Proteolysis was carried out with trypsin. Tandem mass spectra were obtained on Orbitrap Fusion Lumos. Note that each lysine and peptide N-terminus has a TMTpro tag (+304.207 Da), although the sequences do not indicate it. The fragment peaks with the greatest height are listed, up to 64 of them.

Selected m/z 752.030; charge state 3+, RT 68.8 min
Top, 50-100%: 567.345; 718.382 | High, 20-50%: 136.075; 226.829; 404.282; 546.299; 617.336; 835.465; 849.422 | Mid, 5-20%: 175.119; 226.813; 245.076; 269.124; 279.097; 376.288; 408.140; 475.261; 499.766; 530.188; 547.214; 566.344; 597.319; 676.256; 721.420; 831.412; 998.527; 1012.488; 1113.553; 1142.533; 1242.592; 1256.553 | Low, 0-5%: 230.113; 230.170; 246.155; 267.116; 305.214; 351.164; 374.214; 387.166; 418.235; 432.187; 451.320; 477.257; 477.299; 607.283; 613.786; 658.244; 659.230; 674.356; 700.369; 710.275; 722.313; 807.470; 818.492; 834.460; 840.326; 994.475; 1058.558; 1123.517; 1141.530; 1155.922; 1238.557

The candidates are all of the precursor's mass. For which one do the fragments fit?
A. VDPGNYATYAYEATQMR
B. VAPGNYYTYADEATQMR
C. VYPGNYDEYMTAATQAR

Candidate C.

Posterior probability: 0.99
What each peak is:
175.119 y1
246.155 y2
374.214 y3
475.261 y4
546.299 y5
617.336 y6
718.382 y7
849.422 y8
1012.488 y9
1141.530 y10
1256.553 y11
404.282 b1
567.345 b2
721.420 b4
835.465 b5
998.527 b6
1113.553 b7
1242.592 b8
700.369 y7-H2O
831.412 y8-H2O
994.475 y9-H2O
1123.517 y10-H2O
376.288 a1
807.470 a5
230.113 int. TQ
245.076 int. DE
269.124 int. PGN
279.097 int. YD
408.140 int. YDE
432.187 int. YPGN
547.214 int. PGNYD
676.256 int. PGNYDE
136.075 Imm-Y
305.214 whole tag
1142.533 y10 iso1